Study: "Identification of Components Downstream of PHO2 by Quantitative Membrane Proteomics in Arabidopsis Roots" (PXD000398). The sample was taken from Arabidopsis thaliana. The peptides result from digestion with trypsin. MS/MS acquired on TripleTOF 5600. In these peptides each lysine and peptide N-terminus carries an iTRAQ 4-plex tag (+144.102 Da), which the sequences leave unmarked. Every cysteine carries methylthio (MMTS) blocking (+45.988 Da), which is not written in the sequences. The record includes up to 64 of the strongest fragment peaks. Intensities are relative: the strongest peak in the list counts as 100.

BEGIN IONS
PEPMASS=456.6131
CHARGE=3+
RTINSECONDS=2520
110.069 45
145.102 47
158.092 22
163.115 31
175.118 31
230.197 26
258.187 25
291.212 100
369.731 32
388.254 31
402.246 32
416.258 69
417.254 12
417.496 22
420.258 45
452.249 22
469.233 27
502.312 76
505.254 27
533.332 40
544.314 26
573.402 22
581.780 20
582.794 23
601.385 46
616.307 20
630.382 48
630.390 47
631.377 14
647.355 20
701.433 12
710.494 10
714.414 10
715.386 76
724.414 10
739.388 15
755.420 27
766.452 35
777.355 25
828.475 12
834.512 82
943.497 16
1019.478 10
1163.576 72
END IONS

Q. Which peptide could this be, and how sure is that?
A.
* LMLVHPLEK, almost certain, 99%

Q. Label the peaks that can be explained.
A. 110.069 [Imm-H], 230.197 [a1], 258.187 [b1], 291.212 [y1], 369.731 [b5²⁺], 402.246 [y2-H2O], 420.258 [y2], 502.312 [b3], 533.332 [y3], 601.385 [b4], 630.390 [y4]

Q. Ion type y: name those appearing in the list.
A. y1, y2, y3 and y4.

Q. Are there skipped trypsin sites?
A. No missed sites.